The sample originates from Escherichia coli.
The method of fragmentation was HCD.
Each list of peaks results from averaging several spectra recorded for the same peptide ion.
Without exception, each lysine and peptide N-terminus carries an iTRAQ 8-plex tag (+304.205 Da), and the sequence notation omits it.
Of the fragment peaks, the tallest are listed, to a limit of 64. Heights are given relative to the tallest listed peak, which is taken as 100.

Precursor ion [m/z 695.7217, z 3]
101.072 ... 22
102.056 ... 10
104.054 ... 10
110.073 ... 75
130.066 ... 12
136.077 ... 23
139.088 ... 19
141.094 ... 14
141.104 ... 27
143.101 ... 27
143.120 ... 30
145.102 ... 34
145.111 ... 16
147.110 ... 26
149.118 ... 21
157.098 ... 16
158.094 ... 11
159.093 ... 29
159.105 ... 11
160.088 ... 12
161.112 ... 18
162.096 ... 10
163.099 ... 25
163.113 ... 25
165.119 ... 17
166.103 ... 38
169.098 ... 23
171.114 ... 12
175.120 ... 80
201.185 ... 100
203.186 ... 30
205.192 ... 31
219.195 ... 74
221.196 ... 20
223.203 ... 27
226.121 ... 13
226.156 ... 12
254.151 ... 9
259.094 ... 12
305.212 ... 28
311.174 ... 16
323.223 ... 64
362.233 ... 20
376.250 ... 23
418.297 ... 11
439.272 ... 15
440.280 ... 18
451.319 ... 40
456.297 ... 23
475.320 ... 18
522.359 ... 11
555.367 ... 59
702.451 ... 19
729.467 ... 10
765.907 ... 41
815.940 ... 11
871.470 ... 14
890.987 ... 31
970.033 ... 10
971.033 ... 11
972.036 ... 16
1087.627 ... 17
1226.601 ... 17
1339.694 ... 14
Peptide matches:
1. ATLRPGQWSNDVPALR (prob. 0.90)
Mods: only the fixed ones; Theoretical neutral mass: 2084.1434 Da; Order not shown by the fragments: T2-R4, P5-W8, S9-D11, P13-L15
Matched peaks: 101.072 Imm-Q, 158.094 y1-NH3+, 159.093 Imm-W, 175.120 y1+, 305.212 whole tag, 376.250 b1+, 439.272 y4-NH3+, 456.297 y4+, 555.367 y5+, 729.467 b4-NH3+, 765.907 b11++, 871.470 y8+, 1339.694 y12+